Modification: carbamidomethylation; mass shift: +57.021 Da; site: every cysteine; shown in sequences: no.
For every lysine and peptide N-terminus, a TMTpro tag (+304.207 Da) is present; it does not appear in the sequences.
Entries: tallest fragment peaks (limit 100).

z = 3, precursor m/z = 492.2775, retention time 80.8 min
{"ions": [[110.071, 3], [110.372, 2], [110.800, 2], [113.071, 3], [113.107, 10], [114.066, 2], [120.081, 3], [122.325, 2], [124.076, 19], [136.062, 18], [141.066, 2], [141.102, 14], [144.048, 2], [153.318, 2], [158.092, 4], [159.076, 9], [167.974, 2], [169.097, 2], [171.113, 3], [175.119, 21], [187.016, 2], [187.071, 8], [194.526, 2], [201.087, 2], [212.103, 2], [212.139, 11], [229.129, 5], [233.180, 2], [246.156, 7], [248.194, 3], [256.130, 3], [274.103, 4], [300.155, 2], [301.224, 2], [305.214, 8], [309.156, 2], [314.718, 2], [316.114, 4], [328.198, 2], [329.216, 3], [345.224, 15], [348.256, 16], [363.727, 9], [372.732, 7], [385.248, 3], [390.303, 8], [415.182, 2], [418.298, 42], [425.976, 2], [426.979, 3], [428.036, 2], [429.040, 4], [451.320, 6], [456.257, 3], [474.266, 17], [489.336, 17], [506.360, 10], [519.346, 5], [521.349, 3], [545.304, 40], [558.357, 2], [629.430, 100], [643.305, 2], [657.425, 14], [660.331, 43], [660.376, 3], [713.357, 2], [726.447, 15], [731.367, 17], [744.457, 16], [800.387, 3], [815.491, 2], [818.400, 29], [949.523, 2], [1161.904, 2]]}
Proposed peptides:
  LAS[Dehydrated]VSADAEVAR (prob. 0.90)
Elemental formula: C57[13C]7H108N16[15N]2O21
Calculated mass: 1473.8112 Da
Error: -0.4 ppm
Share of listed intensity explained: 74%
Backbone bonds with an ion: 11 of 11
From protein: Microtubule-associated protein 2 (Map2, P15146)
Location: 823-834
Taxon: Rattus norvegicus
Stretches of unproven order: none
Peak assignments:
- y1 +R, 175.12
- y2 +A, 246.16
- y3 +V, 345.22
- y4 +E, 474.27
- y5 +A, 545.30
- y6 +D, 660.33
- y7 +A, 731.37
- y8 +S, 818.40
- b1 +L, 418.30
- b2 +A, 489.34
- b3 +S[Dehydrated], 558.36
- b4 +V, 657.43
- b5 +S, 744.46
- b6 +A, 815.49
- y1-NH3, 158.09
- y2-NH3, 229.13
- y3-NH3, 328.20
- y4-H2O, 456.26
- y6-NH3, 643.31
- y7-H2O, 713.36
- y8-H2O, 800.39
- b5-H2O, 726.45
- a1, 390.30
- a4, 629.43
- AS[Dehydrated]-CO internal, 113.07
- AS[Dehydrated] internal, 141.07
- S[Dehydrated]V-CO internal, 141.10
- SA internal, 159.08
- S[Dehydrated]V internal, 169.10
- VA internal, 171.11
- AD internal, 187.07
- AE internal, 201.09
- S[Dehydrated]VS internal, 256.13
- SAD internal, 274.10
- AEV internal, 300.16
- DAE internal, 316.11
- DAEV internal, 415.18
- tag ion, 305.21

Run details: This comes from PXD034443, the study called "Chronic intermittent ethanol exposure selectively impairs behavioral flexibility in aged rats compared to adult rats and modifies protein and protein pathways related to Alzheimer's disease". Organism(s): Rattus norvegicus. Sample conditions: material: hippocampus; time: aged (70 weeks old at start); extract: phosphopeptide enrichment; tmt mix: ethanol gavage and water gavage rats; fraction: 5. The protease used was trypsin. Instrument: Q Exactive HF.